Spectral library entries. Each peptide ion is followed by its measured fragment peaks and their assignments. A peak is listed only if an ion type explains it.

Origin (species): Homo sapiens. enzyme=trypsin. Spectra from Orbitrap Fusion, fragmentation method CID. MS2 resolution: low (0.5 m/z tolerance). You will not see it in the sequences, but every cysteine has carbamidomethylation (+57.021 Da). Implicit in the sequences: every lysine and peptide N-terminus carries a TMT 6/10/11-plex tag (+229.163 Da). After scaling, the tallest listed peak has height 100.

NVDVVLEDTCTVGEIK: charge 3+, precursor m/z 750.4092
376.30 38 y1
377.33 7 y1 iso1
489.36 23 y2
490.51 5 y2 iso1
608.08 12 b9^2+
618.38 9 y3
675.44 33 y4
774.53 5 y5
779.28 100 b12-H2O^2+
788.22 29 b12^2+ or y12-H2O^2+
816.29 6 b13^2+
869.56 4 b6
870.65 2 b6 iso1
881.41 29 b14^2+
998.63 6 b7
999.76 4 b7 iso1
1113.65 2 b8
1114.62 1 b8 iso1
1374.70 2 b10
1375.77 1 b10 iso1
Confidence in the match: almost certain